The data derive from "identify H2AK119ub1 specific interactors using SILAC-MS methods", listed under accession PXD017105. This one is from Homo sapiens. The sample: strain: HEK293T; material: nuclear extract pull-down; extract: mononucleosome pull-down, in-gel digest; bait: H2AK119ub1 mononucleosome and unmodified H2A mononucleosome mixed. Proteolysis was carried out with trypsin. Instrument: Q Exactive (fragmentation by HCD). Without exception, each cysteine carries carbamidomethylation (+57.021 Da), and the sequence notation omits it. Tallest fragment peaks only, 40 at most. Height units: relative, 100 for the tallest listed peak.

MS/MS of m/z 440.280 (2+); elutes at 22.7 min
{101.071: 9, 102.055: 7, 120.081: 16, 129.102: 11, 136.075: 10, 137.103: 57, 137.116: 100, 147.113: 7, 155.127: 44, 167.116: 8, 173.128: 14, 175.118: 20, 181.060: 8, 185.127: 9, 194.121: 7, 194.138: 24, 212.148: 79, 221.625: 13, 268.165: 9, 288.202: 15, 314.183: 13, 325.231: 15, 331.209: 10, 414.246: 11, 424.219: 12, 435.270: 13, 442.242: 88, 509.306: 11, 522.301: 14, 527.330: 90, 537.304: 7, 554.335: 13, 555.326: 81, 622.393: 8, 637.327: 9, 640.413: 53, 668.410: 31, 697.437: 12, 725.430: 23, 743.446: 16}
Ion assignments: [(155.127, "y1 +K[Label:13C(6)15N(2)]"), (212.148, "y2 +G"), (325.231, "y3 +L"), (314.183, "b2 +R[Label:13C(6)15N(4)]F"), (442.242, "b3 +Q"), (555.326, "b4 +I"), (668.410, "b5 +L"), (725.430, "b6 +G"), (137.116, "y1-H2O"), (194.138, "y2-H2O"), (414.246, "a3"), (527.330, "a4"), (640.413, "a5"), (697.437, "a6"), (101.071, "imm. Q"), (120.081, "imm. F")]
Call: R[Label:13C(6)15N(4)]FQILGK[Label:13C(6)15N(2)]
Confidence: 99%
PTMs: a heavy SILAC label on R1 and a heavy SILAC label on K7
Bonds covered: 5 of 6
Protein match: DnaJ homolog subfamily C member 9 (DNAJC9, Q8WXX5)
Residues: 58-64
Precursor neutral mass: 878.545 Da